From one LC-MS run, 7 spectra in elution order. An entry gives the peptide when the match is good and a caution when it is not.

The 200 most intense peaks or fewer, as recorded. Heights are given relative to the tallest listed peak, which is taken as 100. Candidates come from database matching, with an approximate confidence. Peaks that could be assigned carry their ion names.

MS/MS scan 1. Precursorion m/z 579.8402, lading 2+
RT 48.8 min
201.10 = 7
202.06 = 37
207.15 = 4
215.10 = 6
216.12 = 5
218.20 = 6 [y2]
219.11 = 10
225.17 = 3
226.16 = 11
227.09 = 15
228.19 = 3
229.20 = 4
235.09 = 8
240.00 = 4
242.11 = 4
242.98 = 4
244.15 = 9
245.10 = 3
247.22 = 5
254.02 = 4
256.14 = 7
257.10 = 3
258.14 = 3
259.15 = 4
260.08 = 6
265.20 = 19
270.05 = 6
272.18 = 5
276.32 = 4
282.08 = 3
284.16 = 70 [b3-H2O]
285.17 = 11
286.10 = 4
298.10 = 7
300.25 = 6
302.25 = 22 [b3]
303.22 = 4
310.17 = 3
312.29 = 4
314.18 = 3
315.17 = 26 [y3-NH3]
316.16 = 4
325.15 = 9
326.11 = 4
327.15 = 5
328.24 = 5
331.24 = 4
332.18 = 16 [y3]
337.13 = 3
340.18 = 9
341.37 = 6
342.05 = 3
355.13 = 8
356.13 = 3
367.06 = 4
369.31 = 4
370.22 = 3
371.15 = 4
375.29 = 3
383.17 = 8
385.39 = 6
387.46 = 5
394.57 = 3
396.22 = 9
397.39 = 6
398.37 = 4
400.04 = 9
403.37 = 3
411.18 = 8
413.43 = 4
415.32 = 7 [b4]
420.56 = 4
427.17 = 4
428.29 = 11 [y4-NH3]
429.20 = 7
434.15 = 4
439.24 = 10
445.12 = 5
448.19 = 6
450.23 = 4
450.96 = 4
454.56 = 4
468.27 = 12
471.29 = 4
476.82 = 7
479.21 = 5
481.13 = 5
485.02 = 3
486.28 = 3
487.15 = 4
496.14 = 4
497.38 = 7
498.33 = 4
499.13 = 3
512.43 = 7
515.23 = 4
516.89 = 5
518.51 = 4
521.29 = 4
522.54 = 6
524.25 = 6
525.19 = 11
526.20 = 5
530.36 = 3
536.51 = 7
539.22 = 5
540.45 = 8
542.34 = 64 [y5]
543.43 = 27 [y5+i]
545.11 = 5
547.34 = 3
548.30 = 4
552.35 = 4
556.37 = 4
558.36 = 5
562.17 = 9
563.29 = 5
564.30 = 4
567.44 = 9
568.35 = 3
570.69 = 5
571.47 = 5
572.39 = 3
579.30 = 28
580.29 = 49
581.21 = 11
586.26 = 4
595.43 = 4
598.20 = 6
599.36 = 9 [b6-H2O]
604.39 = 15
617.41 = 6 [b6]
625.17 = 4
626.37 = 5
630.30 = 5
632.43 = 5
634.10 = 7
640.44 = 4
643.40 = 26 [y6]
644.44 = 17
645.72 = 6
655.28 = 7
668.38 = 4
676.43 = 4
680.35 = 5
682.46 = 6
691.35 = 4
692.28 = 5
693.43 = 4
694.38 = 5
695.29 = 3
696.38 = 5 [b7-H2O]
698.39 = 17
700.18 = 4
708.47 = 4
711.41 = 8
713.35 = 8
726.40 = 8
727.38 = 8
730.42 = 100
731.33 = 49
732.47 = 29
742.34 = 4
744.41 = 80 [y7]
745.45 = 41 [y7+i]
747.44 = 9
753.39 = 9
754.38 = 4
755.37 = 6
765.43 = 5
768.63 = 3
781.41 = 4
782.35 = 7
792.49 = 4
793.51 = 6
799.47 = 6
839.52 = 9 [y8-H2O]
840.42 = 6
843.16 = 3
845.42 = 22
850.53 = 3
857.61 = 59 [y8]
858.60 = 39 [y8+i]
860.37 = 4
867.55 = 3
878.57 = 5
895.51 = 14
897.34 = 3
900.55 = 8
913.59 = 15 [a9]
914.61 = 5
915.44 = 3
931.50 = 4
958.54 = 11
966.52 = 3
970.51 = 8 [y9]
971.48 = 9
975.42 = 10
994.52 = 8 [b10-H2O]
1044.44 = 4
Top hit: STILTTPLNAK
How sure: 85%
Other contenders: STLLTTPINAK, probability 15%
Leucine and isoleucine cannot be told apart here.

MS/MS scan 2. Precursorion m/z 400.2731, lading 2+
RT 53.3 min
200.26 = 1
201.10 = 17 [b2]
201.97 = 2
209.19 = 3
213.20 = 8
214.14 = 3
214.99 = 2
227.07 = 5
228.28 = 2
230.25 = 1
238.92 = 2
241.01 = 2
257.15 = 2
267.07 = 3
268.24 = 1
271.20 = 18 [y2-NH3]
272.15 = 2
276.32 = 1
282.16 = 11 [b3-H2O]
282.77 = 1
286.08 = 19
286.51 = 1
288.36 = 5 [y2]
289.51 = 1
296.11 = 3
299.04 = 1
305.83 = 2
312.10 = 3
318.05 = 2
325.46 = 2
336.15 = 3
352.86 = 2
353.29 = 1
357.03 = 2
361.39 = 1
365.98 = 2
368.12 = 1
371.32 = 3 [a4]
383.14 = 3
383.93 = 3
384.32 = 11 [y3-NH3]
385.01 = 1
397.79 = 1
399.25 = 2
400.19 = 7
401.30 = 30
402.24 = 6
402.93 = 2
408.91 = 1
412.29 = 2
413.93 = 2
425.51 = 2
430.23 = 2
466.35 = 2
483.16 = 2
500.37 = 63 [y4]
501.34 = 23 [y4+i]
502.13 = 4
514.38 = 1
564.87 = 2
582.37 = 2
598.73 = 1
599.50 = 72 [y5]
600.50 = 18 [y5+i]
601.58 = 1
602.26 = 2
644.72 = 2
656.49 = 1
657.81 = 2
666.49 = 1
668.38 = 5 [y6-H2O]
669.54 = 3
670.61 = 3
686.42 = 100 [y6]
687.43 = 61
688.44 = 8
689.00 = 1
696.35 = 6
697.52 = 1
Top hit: LSVVILR
How sure: 35%
Other contenders: ISVVLLR, probability 35%; none of these, probability 30%
Leucine and isoleucine cannot be told apart here.

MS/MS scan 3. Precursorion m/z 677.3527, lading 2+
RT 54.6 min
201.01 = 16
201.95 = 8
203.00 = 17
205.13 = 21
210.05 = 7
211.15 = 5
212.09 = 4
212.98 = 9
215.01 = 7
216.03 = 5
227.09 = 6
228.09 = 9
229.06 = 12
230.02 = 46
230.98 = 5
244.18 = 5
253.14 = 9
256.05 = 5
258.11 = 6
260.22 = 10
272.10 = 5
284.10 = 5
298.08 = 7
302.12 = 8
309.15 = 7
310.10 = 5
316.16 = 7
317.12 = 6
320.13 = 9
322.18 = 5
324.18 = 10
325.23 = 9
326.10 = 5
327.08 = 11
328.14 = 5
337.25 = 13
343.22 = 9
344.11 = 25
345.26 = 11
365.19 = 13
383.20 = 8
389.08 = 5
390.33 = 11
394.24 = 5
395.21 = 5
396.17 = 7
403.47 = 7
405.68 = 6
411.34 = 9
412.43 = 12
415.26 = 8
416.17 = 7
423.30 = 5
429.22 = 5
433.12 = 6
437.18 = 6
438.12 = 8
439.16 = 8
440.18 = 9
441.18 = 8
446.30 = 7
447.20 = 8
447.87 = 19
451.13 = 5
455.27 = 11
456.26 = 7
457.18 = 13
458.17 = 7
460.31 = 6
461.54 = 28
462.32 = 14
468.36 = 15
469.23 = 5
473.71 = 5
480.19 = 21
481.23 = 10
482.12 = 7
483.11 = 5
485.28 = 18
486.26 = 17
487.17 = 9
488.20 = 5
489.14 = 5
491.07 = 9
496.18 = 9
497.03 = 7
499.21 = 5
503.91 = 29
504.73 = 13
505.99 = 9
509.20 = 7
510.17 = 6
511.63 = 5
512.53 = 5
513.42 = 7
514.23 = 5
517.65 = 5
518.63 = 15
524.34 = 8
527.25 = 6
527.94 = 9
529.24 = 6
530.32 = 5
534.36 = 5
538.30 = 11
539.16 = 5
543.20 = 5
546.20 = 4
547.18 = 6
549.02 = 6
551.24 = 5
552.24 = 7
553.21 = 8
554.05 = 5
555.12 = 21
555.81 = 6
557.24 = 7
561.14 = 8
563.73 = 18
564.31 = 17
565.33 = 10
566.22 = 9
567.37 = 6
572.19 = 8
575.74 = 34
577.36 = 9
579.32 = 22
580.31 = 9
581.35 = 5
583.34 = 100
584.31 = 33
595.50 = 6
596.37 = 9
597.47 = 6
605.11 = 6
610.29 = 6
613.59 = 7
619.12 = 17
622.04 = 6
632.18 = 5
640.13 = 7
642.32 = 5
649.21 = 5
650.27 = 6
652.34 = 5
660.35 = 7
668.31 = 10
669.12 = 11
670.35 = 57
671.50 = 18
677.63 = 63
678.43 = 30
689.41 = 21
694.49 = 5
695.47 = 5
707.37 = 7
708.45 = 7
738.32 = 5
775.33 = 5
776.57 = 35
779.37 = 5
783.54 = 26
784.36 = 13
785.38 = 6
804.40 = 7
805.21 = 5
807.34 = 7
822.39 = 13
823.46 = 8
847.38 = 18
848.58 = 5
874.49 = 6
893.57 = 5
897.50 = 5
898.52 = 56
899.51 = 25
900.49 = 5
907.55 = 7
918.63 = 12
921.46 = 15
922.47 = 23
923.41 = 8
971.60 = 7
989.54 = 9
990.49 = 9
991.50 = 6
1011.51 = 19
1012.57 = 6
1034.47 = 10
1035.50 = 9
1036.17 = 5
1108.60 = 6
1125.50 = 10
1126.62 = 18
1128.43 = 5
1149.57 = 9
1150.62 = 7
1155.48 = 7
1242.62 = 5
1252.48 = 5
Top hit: none found

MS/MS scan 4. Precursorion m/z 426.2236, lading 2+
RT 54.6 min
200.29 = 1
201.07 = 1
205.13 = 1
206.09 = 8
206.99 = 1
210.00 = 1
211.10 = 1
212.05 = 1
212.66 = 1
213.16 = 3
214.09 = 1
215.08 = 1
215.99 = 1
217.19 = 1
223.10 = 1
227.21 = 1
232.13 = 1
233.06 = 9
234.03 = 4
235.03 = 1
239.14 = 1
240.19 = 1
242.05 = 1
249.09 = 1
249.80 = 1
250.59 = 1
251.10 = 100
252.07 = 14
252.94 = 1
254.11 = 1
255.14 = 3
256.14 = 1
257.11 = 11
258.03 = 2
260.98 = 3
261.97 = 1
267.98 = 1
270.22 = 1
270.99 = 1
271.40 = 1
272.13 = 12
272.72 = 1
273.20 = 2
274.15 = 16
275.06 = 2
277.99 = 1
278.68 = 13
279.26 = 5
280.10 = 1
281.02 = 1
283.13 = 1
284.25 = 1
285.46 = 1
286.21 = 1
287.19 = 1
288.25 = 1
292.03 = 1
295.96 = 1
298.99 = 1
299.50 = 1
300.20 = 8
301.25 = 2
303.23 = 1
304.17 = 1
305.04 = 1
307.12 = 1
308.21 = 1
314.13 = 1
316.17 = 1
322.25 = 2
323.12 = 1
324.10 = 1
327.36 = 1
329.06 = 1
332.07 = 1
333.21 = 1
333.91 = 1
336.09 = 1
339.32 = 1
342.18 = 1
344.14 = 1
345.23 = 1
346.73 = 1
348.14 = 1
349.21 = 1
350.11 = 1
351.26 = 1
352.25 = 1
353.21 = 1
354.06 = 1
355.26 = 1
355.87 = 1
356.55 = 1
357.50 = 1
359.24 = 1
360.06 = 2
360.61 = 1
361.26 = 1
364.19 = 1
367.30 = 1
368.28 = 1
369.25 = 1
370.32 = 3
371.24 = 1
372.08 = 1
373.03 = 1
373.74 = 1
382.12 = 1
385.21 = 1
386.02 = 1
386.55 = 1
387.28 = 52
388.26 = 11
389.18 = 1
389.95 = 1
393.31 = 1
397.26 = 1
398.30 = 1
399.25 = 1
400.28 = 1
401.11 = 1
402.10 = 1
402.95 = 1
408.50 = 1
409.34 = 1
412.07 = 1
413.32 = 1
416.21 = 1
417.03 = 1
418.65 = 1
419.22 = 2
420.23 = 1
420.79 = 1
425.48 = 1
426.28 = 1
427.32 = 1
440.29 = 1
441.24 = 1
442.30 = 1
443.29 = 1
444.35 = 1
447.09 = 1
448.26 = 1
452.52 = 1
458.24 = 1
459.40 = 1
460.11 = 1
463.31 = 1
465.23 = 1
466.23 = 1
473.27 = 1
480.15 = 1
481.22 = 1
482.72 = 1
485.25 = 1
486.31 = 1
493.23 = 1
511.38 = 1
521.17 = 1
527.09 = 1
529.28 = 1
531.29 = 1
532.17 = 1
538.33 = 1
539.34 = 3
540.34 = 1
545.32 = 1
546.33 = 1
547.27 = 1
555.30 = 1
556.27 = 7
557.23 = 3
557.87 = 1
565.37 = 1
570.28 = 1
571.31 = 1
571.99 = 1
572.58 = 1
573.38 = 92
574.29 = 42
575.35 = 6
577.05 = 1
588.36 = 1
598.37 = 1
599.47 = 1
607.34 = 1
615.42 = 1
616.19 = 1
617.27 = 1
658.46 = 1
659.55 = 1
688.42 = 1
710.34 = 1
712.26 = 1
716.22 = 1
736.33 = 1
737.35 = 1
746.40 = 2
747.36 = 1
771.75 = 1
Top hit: not identified

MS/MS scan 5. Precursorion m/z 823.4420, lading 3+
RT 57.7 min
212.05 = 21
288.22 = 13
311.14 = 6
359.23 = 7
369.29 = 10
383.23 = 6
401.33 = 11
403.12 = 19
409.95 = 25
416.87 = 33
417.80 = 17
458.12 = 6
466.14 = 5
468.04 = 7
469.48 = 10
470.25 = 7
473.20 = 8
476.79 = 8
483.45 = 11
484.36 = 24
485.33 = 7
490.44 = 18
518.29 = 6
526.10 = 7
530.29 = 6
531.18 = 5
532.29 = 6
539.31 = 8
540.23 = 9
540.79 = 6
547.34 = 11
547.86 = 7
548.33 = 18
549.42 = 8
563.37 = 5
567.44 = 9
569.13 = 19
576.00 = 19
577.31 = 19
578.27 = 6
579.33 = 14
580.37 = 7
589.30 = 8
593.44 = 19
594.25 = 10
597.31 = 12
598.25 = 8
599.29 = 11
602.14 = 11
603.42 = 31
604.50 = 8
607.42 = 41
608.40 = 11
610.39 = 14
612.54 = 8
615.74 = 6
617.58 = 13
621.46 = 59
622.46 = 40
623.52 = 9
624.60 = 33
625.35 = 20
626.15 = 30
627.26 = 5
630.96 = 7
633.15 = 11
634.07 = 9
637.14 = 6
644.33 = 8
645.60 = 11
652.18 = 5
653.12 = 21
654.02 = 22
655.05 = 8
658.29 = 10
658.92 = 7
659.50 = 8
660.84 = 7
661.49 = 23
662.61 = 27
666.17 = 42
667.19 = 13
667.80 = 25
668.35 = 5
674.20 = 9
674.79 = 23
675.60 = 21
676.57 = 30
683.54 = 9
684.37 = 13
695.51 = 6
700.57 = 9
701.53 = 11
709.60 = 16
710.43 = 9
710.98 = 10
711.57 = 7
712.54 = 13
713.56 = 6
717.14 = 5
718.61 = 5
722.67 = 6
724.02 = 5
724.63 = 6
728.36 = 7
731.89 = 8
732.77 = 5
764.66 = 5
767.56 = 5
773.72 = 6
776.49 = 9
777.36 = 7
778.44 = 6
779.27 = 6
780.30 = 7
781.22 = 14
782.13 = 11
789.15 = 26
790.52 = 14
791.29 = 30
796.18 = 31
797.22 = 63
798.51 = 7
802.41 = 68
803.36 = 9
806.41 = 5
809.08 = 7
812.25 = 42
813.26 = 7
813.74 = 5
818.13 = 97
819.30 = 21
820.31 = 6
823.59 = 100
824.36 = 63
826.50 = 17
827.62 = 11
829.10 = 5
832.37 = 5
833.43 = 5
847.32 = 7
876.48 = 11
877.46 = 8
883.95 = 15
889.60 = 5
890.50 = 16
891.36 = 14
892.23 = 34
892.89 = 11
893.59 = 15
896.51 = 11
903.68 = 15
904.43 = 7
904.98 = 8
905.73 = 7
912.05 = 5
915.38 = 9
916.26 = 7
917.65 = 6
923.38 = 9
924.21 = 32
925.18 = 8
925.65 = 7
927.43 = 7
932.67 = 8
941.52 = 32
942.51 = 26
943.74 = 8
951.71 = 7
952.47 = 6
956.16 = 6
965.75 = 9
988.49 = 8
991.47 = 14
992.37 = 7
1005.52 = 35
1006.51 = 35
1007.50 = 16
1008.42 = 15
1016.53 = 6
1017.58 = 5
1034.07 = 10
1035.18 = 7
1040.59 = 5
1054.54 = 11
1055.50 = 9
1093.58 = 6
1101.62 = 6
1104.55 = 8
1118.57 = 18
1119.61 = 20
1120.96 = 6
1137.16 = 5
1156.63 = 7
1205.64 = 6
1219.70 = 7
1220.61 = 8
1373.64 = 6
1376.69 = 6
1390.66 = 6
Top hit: unidentified

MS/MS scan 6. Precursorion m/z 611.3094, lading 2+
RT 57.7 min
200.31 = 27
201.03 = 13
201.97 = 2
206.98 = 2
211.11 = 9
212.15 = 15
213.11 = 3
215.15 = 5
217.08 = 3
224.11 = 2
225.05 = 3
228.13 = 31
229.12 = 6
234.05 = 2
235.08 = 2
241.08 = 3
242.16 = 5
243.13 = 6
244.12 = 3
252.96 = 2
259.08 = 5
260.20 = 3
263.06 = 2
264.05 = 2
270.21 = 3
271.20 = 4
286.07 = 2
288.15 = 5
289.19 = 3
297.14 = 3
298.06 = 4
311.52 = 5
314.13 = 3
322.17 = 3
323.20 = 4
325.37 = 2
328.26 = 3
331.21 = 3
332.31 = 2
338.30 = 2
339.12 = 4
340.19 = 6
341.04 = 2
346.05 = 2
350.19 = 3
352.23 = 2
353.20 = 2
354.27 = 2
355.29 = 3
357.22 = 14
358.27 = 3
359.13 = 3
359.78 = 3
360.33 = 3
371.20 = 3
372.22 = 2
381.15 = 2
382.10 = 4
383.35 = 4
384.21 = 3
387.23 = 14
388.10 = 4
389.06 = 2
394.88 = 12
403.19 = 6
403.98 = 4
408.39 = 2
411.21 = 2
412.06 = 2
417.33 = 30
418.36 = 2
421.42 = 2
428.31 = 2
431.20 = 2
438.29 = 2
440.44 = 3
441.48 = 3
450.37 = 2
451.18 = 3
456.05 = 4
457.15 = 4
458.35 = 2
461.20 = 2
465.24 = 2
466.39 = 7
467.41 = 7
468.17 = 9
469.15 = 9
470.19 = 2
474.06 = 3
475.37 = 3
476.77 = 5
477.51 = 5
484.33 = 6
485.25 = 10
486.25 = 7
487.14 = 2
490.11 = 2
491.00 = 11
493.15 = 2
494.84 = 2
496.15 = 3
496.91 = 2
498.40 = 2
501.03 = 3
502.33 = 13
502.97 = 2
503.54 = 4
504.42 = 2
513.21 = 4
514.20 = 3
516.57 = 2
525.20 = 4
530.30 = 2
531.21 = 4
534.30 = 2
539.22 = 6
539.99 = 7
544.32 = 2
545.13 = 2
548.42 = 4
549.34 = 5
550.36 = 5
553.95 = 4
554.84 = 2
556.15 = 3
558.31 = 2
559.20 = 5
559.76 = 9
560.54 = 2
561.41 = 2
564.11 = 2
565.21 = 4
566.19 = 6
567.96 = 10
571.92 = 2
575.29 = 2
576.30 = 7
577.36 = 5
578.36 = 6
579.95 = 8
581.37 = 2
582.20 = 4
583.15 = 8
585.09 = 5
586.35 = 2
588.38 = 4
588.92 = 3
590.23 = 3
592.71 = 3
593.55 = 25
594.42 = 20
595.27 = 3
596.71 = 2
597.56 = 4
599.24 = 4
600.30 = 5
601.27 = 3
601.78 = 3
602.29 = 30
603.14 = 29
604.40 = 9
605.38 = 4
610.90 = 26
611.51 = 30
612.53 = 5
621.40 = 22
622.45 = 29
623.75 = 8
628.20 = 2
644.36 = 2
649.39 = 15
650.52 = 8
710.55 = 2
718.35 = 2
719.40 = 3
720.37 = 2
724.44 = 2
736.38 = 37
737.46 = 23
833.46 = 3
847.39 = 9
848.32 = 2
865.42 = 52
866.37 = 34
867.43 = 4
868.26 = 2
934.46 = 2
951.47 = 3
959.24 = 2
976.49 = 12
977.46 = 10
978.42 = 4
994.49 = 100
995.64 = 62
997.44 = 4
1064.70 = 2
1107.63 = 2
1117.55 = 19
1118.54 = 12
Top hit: none found

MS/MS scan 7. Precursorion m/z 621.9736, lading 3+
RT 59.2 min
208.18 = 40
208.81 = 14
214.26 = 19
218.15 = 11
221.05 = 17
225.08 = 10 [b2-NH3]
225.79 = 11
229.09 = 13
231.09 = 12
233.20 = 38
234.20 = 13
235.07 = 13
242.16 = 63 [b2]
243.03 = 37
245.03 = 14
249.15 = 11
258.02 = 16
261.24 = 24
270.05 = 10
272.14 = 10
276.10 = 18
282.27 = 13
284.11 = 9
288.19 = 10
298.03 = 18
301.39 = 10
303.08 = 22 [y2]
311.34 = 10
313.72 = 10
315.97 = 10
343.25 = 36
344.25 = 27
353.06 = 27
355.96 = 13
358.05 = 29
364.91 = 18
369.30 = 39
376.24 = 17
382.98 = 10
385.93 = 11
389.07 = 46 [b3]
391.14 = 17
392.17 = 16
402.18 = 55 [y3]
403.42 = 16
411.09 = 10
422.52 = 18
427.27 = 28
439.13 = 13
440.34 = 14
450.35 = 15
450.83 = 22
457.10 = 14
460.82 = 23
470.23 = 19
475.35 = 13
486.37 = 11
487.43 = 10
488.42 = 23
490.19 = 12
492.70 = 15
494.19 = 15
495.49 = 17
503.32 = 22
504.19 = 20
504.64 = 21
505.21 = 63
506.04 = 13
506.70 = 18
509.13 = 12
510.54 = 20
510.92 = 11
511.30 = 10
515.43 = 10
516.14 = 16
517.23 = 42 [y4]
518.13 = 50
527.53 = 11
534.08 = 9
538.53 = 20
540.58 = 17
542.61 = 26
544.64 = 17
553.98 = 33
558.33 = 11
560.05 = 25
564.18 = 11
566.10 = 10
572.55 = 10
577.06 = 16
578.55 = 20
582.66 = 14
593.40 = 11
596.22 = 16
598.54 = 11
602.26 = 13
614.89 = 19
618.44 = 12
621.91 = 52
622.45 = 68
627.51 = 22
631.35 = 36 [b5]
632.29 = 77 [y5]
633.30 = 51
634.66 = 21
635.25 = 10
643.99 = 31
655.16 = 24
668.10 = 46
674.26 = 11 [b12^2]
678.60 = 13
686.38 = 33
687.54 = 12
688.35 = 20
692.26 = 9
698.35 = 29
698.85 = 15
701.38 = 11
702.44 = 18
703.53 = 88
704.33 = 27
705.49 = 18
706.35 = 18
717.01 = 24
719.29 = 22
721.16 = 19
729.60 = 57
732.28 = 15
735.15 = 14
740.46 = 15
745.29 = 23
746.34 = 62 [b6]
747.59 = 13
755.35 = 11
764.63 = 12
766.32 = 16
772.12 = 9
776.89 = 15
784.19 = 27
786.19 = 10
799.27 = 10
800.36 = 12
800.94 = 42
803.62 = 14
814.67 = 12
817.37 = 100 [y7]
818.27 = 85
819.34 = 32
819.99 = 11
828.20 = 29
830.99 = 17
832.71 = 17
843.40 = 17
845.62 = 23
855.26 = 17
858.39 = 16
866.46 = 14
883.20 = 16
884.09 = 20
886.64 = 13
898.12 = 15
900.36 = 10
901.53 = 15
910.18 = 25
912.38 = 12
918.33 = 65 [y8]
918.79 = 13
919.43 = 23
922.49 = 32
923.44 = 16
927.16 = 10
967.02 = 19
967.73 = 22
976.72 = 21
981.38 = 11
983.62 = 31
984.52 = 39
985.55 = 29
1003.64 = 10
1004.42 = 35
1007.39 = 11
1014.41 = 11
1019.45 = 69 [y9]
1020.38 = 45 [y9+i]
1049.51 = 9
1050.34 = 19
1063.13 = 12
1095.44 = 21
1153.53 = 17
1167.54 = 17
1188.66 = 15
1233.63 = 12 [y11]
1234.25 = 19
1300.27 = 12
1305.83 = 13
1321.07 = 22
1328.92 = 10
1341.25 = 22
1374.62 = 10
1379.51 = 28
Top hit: LQFIEDVTTNADDVQR
How sure: 99%
Other contenders: n/a

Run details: The analysed material came from Arabidopsis thaliana. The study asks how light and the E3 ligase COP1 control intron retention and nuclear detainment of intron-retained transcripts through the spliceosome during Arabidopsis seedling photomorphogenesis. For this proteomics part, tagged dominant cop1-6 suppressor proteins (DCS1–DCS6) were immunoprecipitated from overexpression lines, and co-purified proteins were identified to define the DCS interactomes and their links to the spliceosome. The peptides come from proteins digested with trypsin. The instrument was Orbitrap Fusion, and the fragmentation method was HCD. Expect fragment mass errors of up to 0.5 m/z.